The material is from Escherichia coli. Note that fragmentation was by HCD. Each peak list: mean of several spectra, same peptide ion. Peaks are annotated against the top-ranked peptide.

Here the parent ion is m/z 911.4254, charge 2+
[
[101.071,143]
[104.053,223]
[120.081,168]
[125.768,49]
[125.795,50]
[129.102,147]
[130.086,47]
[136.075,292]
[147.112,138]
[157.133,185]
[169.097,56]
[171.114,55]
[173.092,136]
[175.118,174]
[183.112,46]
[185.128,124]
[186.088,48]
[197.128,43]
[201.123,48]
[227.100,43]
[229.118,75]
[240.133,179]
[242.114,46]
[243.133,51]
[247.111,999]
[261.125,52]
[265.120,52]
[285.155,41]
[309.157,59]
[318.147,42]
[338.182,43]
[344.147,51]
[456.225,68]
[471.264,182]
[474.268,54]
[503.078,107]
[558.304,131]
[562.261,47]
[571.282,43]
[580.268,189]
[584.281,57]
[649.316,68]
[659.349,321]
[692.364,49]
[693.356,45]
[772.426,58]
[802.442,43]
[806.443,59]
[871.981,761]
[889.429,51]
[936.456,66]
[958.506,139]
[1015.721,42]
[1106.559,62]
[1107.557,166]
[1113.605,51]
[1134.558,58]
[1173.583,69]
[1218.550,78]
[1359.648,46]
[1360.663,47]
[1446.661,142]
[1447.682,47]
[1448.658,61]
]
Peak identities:
| m/z | ion |
|---|---|
| 175.118 | y1 |
| 471.264 | y4 |
| 558.304 | y5 |
| 659.349 | y6 |
| 772.426 | y7 |
| 958.506 | y8 |
| 1360.663 | y12 |
| 1447.682 | y13 |
| 173.092 | b2 |
| 1448.658 | b14 |
| 101.071 | Imm-Q |
| 104.053 | Imm-M |
Proposed peptide: TAMASGESQ(deam)WITSPQAR [99%]
Molecular formula: C76H120N22O28S | Calculated mass: 1820.8363 Da | Cleavages seen: 10 of 16 | From protein: Riboflavin biosynthesis protein RibD (ribD, P25539) | Protein's organism: Escherichia coli